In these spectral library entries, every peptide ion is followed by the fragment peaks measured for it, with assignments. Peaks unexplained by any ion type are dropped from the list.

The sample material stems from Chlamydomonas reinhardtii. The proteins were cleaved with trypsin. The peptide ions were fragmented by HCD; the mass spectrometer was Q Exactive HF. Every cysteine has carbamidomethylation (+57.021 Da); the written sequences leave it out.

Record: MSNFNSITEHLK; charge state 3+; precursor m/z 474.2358
104.053=100% "imm M"
110.072=34% "imm H"
120.081=51% "imm F"
129.102=30% "y1-H2O"
130.087=12% "y1-NH3"
147.113=15% "y1"
191.085=21% "a2"
202.082=52% "internal SN"
219.080=14% "b2"
223.156=10% "internal HL-CO"
234.125=26% "internal NF-CO"
251.150=27% "internal HL"
260.197=18% "y2"
262.118=19% "internal NF"
267.109=10% "internal EH"
333.123=14% "b3"
349.151=11% "internal SNF"
368.157=48% "internal TEH"
397.256=34% "y3"
481.242=20% "internal ITEH"
526.297=13% "y4"
627.346=74% "y5"
740.429=14% "y6"
827.463=18% "y7"
941.503=16% "y8"
Estimated probability: 99%

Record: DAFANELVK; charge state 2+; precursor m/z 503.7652
120.081=100% "imm F"
129.102=13% "y1-H2O"
147.113=14% "y1"
159.077=42% "a2"
187.071=18% "b2"
246.181=8% "y2"
315.129=7% "internal ANE"
357.177=6% "internal NEL"
428.213=8% "internal ANEL"
602.351=14% "y5"
673.389=25% "y6"
820.453=12% "y7"
Estimated probability: 99%

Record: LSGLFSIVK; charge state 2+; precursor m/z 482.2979
120.081=100% "imm F"
129.102=14% "y1-H2O"
147.113=12% "y1"
173.129=42% "a2"
201.123=30% "b2"
240.134=15% "b3-H2O"
246.181=16% "y2"
258.145=13% "b3"
405.213=11% "internal SGLF"
446.299=14% "y4"
593.366=17% "y5"
763.471=29% "y7"
850.504=33% "y8"
Estimated probability: 99%

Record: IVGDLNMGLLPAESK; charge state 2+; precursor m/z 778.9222
129.102=7% "y1-H2O"
147.113=6% "y1"
169.097=8% "internal PA"
185.165=74% "a2"
213.160=30% "b2"
228.134=7% "internal LN"
234.145=18% "y2"
272.124=13% "internal VGD"
298.139=15% "internal PAE"
345.177=6% "y3-H2O"
357.214=7% "a4"
363.188=8% "y3"
385.212=15% "b4"
513.265=9% "y5-H2O"
531.278=100% "y5"
644.364=20% "y6"
814.470=25% "y8"
945.511=11% "y9"
1059.548=12% "y10"
1344.681=13% "y13"
Estimated probability: 99%

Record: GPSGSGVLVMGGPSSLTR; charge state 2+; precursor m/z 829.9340
127.087=25% "a2"
155.081=14% "b2"
158.092=9% "y1-NH3"
175.119=44% "y1"
224.102=10% "b3-H2O"
242.112=12% "b3"
301.149=8% "internal GSGV"
386.167=8% "b5"
425.175=9% "b6-H2O"
443.184=10% "b6"
514.262=15% "a7"
524.246=21% "b7-H2O"
542.253=9% "b7"
637.326=11% "b8-H2O"
655.341=15% "b8"
660.370=12% "y6"
717.381=22% "y7"
774.414=56% "y8"
905.452=100% "y9"
1004.520=72% "y10"
1117.601=80% "y11"
1216.656=17% "y12"
1273.671=22% "y13"
Estimated probability: 99%